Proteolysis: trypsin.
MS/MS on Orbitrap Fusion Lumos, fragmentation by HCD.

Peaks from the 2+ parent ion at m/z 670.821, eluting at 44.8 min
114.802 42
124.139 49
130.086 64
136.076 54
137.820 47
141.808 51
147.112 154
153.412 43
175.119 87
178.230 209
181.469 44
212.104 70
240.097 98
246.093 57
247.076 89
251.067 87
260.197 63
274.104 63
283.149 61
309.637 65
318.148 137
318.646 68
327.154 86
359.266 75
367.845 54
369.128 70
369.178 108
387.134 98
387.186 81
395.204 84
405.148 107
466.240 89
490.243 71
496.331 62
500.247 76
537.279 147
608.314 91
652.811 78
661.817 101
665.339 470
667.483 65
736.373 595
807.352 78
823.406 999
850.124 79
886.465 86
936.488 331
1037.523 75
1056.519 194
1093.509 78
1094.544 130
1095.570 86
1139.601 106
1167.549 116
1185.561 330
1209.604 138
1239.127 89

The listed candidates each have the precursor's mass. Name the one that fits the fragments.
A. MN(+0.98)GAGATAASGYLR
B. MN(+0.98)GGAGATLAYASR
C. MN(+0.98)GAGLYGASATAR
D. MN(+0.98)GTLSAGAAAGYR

MN(+0.98)GTLSAGAAAGYR, candidate D. Count of matched b and y ions: 5 for A, 5 for B, 5 for C and 14 for D.

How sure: firm
Annotation: 136.076 [imm. Y]; 175.119 [y1]; 247.076 [b2]; 274.104 [internal N(+0.98)GT]; 387.134 [b4-H2O]; 387.186 [internal N(+0.98)GTL]; 395.204 [y3]; 405.148 [b4]; 466.240 [y4]; 537.279 [y5]; 608.314 [y6]; 661.817 [precursor-H2O++]; 665.339 [y7]; 736.373 [y8]; 823.406 [y9]; 936.488 [y10]; 1037.523 [y11]; 1094.544 [y12]; 1209.604 [y13]